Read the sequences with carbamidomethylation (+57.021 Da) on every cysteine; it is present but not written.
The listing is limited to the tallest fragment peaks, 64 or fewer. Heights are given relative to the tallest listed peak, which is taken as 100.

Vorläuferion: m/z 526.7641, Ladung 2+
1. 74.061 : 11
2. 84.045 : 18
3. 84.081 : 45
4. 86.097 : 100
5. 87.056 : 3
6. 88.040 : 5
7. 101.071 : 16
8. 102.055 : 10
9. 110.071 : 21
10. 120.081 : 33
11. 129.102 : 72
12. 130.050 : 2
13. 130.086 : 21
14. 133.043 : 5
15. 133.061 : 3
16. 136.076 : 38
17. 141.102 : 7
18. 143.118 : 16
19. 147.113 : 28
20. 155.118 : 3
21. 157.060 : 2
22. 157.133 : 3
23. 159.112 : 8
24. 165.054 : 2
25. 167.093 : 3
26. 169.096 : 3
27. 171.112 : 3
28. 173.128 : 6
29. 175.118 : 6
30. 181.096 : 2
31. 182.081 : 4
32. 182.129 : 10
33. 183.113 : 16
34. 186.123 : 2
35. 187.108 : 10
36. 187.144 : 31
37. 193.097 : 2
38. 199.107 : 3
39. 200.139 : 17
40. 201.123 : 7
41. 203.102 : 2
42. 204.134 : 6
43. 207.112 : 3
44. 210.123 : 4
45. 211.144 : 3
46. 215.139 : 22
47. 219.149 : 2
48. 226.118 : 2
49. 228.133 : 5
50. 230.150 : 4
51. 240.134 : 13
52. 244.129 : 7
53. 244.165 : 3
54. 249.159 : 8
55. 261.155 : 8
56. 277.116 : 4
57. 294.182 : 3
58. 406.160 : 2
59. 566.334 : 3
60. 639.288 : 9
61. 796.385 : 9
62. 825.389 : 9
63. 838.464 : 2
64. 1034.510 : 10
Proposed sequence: QVSVCAFNK [0.98]
Monoisotopic mass: 1051.5121 Da
Explained intensity: 42%
Bond coverage: 5 of 8
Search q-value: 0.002
Neutral mass: 1051.514 Da
Termini: one end was not made by the enzyme
Residues whose order the peaks leave open: Q1-V2, S3-V4, A6-F7
Ion assignments: 84.045 = immonium Q-NH3, 84.081 = immonium K-NH3, 87.056 = immonium N, 101.071 = a_1, 120.081 = immonium F, 129.102 = y_1-H2O, 130.086 = y_1-NH3, 133.043 = immonium C(cam), 147.113 = y_1, 200.139 = a_2, 210.123 = b_2-H2O, 228.133 = b_2, 240.134 = y_4++, 244.129 = y_2-NH3, 261.155 = y_2, 639.288 = y_5, 825.389 = y_7

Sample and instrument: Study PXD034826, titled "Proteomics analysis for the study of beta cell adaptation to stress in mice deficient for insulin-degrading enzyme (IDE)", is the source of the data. Derived from Mus musculus. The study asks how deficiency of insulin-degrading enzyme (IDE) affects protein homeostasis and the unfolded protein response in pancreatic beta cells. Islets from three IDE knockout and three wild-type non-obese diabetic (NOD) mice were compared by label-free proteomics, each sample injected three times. Sample details: strain: NOD; material: pancreatic islets. enzyme=trypsin. Instrument: timsTOF. Multiply charged fragments may be listed at their singly charged m/z, since the data were charge-deconvoluted.